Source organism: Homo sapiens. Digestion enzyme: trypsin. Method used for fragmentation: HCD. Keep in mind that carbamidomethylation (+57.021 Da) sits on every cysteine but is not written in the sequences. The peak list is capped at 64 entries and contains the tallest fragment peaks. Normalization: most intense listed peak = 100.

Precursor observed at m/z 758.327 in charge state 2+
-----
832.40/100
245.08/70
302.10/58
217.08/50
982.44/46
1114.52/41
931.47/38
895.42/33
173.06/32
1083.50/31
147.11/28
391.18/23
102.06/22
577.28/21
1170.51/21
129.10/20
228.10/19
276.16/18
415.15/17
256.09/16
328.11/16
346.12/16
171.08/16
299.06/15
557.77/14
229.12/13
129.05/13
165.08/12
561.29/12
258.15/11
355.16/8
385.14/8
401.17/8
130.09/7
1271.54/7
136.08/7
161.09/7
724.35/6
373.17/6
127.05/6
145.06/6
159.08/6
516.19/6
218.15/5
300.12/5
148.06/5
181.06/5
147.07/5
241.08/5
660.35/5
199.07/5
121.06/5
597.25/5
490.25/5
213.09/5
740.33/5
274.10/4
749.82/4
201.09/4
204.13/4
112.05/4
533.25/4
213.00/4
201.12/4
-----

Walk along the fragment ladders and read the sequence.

The precursor has m/z 758.327 and charge 2+, which gives a neutral mass of 1514.639 Da.

Here is the y series, read from the C-terminus and starting from water plus a proton (19.018):
y1 147.11: +128.09 = K
y2 276.16: +129.05 = E
y3 391.18: +115.02 = D
y4 490.25: +99.07 = V
y5 577.28: +87.03 = S
y6 724.35: +147.07 = F
y8 895.42: +171.07 = a mass that would fit G + N
y9 982.44: +87.02 = S
y10 1083.50: +101.06 = T
Gap from the last y ion to MH+: 432.15 = an unresolved gap

b series, reading in from the N-terminus, initial value a proton (1.007):
b2 245.08: +244.07 = a mass that would fit D + E, or M(+15.99) + P
b3 346.12: +101.04 = T

From b 346.12, y 1083.50 and the neutral mass: 87.03 = S

Together the steps give (244.07 Da)TSTS(171.07 Da)FSVDEK, with each open stretch written as its mass.

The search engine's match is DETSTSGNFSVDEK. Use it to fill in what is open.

DE weighs 244.070, for the gap of 244.07.
GN weighs 171.064, for the gap of 171.07.
Its calculated mass is 1514.637 Da, and the precursor gives 1514.639.

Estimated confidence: 99%
Assignments: 102.06 -> imm E; 127.05 -> int. SG-H2O; 129.10 -> y1-H2O; 130.09 -> y1-NH3; 145.06 -> int. SG; 147.11 -> y1; 217.08 -> a2; 245.08 -> b2; 258.15 -> y2-H2O; 276.16 -> y2; 328.11 -> b3-H2O; 346.12 -> b3; 373.17 -> y3-H2O; 391.18 -> y3; 415.15 -> b4-H2O; 490.25 -> y4; 516.19 -> b5-H2O; 533.25 -> y10-H2O++; 577.28 -> y5; 724.35 -> y6; 749.82 -> precursor-NH3++; 895.42 -> y8; 982.44 -> y9; 1083.50 -> y10; 1170.51 -> y11